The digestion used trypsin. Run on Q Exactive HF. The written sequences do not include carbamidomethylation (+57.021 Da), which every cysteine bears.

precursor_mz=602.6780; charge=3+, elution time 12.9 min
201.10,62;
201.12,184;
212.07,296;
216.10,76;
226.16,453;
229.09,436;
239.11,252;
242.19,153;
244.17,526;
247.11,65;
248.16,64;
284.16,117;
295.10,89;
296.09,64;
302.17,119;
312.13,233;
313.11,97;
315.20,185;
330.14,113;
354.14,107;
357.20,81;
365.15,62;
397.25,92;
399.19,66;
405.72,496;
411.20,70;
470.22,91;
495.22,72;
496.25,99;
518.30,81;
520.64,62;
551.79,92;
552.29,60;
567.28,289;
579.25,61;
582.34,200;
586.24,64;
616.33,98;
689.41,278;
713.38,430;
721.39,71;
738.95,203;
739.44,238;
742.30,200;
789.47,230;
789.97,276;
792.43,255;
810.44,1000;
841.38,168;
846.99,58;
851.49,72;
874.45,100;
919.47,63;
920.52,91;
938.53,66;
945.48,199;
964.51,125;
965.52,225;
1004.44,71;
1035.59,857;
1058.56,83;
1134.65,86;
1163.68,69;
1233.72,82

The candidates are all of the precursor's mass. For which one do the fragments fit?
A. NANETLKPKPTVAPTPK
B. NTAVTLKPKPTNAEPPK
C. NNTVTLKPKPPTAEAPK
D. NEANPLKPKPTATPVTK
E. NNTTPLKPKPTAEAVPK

Best fit: C

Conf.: very strong, 99%
Interpreted peaks:
mz,ion
201.10,a2
201.12,internal TV
212.07,b2-NH3
216.10,internal NT
226.16,y2-H2O
229.09,b2
242.19,internal LK
244.17,y2
284.16,internal TVT-H2O
302.17,internal TVT
312.13,b3-H2O
313.11,b3-NH3
315.20,y3
330.14,b3
357.20,y7^2
399.19,internal PTAE
405.72,y8^2
411.20,b4-H2O
518.30,y10^2
567.28,internal PPTAEA
582.34,y11^2
616.33,y6
689.41,y13^2
713.38,y7
738.95,y14^2
739.44,y14^2 13C
789.47,y15^2
789.97,y15^2 13C
792.43,y8-H2O
810.44,y8
920.52,y9-H2O
938.53,y9
1035.59,y10
1163.68,y11